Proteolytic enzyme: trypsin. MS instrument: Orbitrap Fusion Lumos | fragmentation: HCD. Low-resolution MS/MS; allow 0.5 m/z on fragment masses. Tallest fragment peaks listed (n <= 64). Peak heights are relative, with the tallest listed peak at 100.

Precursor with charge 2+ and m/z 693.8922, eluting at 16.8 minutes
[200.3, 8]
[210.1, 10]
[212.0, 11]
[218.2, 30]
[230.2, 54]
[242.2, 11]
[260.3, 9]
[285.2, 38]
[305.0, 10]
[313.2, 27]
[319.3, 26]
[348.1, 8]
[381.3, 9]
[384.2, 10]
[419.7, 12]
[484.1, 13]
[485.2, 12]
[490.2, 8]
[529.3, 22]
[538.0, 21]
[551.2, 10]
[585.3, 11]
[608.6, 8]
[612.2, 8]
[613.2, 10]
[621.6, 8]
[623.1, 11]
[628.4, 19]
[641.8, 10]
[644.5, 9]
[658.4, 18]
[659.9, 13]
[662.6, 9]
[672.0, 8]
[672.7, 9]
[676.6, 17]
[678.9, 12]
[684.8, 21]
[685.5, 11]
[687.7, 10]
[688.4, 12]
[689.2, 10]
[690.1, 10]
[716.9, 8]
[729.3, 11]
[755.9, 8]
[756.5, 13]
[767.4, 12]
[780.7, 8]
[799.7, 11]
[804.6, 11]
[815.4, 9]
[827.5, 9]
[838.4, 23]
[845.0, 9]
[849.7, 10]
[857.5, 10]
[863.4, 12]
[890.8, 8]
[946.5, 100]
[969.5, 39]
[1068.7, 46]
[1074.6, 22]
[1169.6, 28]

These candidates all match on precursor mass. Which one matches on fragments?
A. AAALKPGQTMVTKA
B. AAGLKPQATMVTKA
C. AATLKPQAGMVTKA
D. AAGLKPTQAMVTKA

Selected: D, AAGLKPTQAMVTKA. For the b and y ions, the match counts are 12 for A, 17 for B, 11 for C and 19 for D.

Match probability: 0.99
Matched peaks: 218.2 = y2, 285.2 = a4, 313.2 = b4, 319.3 = y3, 538.0 = y10^2, 585.3 = b12^2 or y11-H2O^2, 623.1 = y12^2, 658.4 = y13^2, 684.8 = parent-H2O^2, 767.4 = b8, 838.4 = b9, 946.5 = y9, 969.5 = b10, 1068.7 = b11, 1074.6 = y10, 1169.6 = b12